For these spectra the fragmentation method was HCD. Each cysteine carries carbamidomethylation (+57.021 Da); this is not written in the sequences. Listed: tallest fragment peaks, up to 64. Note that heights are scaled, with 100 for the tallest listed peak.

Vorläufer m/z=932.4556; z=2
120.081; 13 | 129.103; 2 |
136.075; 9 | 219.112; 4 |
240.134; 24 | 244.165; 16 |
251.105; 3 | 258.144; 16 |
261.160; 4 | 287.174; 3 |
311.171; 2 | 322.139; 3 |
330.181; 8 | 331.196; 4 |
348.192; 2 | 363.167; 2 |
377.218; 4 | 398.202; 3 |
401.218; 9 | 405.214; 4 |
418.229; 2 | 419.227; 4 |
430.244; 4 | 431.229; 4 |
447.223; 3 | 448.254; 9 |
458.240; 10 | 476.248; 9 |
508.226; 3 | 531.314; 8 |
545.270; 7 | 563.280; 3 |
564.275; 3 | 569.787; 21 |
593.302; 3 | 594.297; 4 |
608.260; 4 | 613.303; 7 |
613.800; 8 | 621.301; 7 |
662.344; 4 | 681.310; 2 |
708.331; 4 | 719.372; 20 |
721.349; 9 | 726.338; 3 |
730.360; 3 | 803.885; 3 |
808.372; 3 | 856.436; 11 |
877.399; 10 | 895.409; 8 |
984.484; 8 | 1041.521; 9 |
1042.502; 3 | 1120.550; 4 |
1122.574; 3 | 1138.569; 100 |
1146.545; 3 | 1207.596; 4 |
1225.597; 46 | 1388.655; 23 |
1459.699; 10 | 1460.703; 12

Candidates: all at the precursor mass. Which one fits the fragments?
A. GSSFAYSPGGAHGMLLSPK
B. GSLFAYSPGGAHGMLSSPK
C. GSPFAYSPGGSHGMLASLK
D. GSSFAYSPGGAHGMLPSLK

Answer: B
Tally of matched b and y ions: 2 for A, 21 for B, 0 for C and 0 for D.

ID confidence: 99%
Peaks accounted for: 244.165 y_2, 331.196 y_3, 418.229 y_4, 531.314 y_5, 662.344 y_6, 719.372 y_7, 856.436 y_8, 984.484 y_10, 1041.521 y_11, 1138.569 y_12, 569.787 y_12²⁺, 1225.597 y_13, 613.303 y_13²⁺, 1388.655 y_14, 1459.699 y_15, 730.360 y_15²⁺, 803.885 y_16²⁺, 258.144 b_3, 405.214 b_4, 476.248 b_5, 726.338 b_7, 129.103 y_1-H2O, 1120.550 y_12-H2O, 1207.596 y_13-H2O, 721.349 y_15-H2O²⁺, 240.134 b_3-H2O, 458.240 b_5-H2O, 621.301 b_6-H2O, 708.331 b_7-H2O, 564.275 b_12-H2O²⁺, 377.218 a_4, 448.254 a_5, 219.112 int FA, 251.105 int YS, 261.160 int LF, 322.139 int AYS, 330.181 int SLF-H2O, 348.192 int SLF, 419.227 int SLFA, 120.081 F immonium, 136.075 Y immonium, 613.800 y_13²⁺ 13C, 1460.703 y_15 13C